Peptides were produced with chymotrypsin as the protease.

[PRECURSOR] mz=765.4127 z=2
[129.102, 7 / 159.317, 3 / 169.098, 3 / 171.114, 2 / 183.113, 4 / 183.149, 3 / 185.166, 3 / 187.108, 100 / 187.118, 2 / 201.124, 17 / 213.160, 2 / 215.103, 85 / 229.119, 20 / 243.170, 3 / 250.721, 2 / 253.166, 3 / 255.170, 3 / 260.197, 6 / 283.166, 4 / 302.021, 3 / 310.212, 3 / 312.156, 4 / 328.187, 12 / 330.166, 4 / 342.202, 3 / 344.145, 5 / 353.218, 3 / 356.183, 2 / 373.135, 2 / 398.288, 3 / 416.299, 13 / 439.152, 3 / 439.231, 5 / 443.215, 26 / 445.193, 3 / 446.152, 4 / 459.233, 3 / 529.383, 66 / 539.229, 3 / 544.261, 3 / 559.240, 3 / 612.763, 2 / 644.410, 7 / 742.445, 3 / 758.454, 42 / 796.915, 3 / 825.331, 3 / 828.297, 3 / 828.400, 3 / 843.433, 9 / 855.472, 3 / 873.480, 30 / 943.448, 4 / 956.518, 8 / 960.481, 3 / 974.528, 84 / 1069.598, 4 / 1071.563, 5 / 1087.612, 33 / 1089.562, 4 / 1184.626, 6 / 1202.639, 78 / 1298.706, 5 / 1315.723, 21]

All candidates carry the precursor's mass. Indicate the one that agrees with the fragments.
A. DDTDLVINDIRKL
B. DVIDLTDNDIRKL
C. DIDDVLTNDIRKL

DVIDLTDNDIRKL, candidate B.

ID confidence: very high, 99%
Peak assignments:
- 185.166: int. VI-CO
- 187.108: a2
- 201.124: int. ID-CO
- 213.160: int. VI
- 215.103: b2
- 229.119: int. ID
- 243.170: y2-NH3
- 260.197: y2
- 312.156: int. DLT-H2O
- 328.187: b3
- 330.166: int. DLT
- 342.202: int. IDL
- 398.288: y3-H2O
- 416.299: y3
- 443.215: b4
- 445.193: int. DLTD
- 446.152: int. TDND
- 529.383: y4
- 644.410: y5
- 758.454: y6
- 855.472: y7-H2O
- 873.480: y7
- 956.518: y8-H2O
- 974.528: y8
- 1069.598: y9-H2O
- 1087.612: y9
- 1184.626: y10-H2O
- 1202.639: y10
- 1298.706: y11-NH3
- 1315.723: y11